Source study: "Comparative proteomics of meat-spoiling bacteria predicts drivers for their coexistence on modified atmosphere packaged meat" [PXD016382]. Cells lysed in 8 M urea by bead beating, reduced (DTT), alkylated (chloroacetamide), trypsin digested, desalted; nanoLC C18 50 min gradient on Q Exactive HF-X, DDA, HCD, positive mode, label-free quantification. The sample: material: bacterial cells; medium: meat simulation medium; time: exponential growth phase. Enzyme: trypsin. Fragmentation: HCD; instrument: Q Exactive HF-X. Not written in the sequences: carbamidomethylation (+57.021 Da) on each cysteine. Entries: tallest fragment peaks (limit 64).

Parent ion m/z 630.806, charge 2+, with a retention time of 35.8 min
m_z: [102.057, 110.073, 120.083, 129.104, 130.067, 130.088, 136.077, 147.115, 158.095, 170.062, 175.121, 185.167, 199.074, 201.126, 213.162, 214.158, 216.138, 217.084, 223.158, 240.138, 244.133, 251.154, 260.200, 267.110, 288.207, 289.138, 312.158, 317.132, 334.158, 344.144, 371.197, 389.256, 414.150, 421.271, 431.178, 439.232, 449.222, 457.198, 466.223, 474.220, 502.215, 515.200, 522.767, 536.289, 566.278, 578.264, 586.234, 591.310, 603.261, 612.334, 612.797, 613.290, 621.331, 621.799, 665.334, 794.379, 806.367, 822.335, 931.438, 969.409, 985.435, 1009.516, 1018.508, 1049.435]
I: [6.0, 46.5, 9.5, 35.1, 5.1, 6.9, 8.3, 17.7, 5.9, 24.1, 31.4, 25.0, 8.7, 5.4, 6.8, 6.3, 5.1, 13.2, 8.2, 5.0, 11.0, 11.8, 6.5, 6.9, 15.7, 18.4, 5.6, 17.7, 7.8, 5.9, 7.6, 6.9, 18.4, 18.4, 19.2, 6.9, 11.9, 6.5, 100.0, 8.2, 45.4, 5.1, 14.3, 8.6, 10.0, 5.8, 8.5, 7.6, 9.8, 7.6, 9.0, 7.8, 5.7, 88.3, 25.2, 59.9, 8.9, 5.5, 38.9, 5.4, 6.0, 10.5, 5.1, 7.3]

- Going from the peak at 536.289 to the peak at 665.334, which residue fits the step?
  The step is 129.045; glutamate (E) has residue mass 129.043 and matches it.

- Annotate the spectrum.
  y1 (175.121), y4 (536.289), y5 (665.334), y6 (794.379), y7 (931.438), y7(2+) (466.223), y8(2+) (522.767), y9(2+) (566.278), b2 (217.084), y1-17 (158.095), b2-18 (199.074), b3-18 (312.158), b4-18 (449.222), b5-18 (578.264), b7-18 (822.335), b8-18 (969.409), a1 (102.057), p-18(2+) (621.799), int. SI (201.126), int. IH-28 (223.158), int. IH (251.154), int. HE (267.110), imm. H (110.073), imm. F (120.083)

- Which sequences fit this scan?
  ESIHEEDFVR
Confidence: 99%
Could also be: none

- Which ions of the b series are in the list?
  b2.

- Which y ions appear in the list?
  y1, y4, y5, y6, y7, y8 and y9.